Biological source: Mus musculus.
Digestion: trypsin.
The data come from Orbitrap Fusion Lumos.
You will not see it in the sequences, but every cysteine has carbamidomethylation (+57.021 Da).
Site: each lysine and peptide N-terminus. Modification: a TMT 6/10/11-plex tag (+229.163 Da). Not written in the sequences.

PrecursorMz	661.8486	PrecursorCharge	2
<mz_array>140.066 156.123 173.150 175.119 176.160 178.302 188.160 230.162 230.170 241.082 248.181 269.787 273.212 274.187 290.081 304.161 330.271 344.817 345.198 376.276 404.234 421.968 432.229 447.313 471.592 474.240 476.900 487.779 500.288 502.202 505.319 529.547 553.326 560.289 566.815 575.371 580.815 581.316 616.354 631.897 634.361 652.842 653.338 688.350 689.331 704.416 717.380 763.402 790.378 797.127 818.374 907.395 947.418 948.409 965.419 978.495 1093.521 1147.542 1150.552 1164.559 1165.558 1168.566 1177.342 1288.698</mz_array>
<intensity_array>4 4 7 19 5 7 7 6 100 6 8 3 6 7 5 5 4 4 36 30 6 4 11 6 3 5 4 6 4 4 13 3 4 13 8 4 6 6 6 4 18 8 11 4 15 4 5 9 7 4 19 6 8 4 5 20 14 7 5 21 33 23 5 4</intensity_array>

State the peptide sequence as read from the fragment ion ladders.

The 2+ precursor ion, m/z 661.8486, has neutral mass 1321.683 Da.

y ions read from the C-terminal end; the starting point is water plus a proton (19.018):
y1 376.276: +357.258 = K(+229.16)
y2 505.319: +129.043 = E
y3 634.361: +129.042 = E
y4 763.402: +129.041 = E
y6 978.495: +215.093 = perhaps N + T, or Q + S (order unknown)
From the final y ion to the whole peptide (MH+): 344.19 = D with the terminal +229.16

b series, read from the N-terminus, starting from a proton (1.007):
b1 345.198: +344.191 = D with the terminal +229.16
b2 432.229: +87.031 = S
b3 560.289: +128.060 = Q
b4 689.331: +129.042 = E
b5 818.374: +129.043 = E
b6 947.418: +129.044 = E
Last b ion to whole peptide (MH+, less water): 357.26 = K(+229.16)

Match = DSQEEEK, mass (calc.) = 1321.677 Da.

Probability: 0.99
Peak identities: whole tag at 230.170, b1 at 345.198, y1 at 376.276, a2 at 404.234, b2 at 432.229, y2 at 505.319, b3 at 560.289, y3-H2O at 616.354, y3 at 634.361, precursor-H2O^2 at 652.842, precursor-NH3^2 at 653.338, b4 at 689.331, y4 at 763.402, a5 at 790.378, b5 at 818.374, b6 at 947.418, y6 at 978.495